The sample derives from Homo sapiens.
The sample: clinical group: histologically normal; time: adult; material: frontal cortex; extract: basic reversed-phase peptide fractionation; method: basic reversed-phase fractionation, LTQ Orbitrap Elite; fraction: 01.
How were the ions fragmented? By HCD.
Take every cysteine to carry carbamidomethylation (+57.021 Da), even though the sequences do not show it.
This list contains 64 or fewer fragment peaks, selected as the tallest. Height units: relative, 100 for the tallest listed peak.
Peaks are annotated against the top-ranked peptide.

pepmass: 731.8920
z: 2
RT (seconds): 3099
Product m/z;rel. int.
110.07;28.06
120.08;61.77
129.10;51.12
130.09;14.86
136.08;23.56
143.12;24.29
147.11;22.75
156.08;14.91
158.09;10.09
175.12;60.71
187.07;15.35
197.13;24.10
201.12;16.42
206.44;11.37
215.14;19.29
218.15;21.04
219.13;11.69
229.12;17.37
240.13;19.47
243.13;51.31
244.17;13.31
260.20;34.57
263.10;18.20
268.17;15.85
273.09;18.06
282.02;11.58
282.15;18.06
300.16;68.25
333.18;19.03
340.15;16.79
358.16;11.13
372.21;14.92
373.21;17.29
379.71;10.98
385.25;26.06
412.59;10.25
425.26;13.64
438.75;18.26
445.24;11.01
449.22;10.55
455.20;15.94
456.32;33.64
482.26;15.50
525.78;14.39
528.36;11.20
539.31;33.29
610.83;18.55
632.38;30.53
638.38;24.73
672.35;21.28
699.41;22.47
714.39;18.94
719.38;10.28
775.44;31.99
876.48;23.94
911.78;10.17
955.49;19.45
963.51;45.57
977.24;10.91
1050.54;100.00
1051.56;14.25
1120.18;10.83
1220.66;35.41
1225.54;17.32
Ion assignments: y1 +R at 175.12, y3 +HL at 425.26, y4 +N at 539.31, y5 +V at 638.38, y6 +H at 775.44, y7 +T at 876.48, y7++ at 438.75, y8 +S at 963.51, y8++ at 482.26, y9 +S at 1050.54, y9++ at 525.78, y11 +GI at 1220.66, y11++ at 610.83, b2 +LE at 243.13, b3 +G at 300.16, y1-NH3 at 158.09, y6-NH3++ at 379.71, b3-H2O at 282.15, a2 at 215.14, int. EG at 187.07, int. IS at 201.12, imm. H at 110.07
Candidate sequences: {"LEGISSTHVNHLR": "confident"}
Modifications: none
Chemical formula: C62H103N21O20
Precursor error: +0.4 ppm
Intensity explained: 45%
From protein: Endophilin-B2 (SH3GLB2, Q9NR46)
Protein positions: 239-251
Precursor neutral mass: 1461.769 Da
Order not shown by the fragments: L1-E2, H11-L12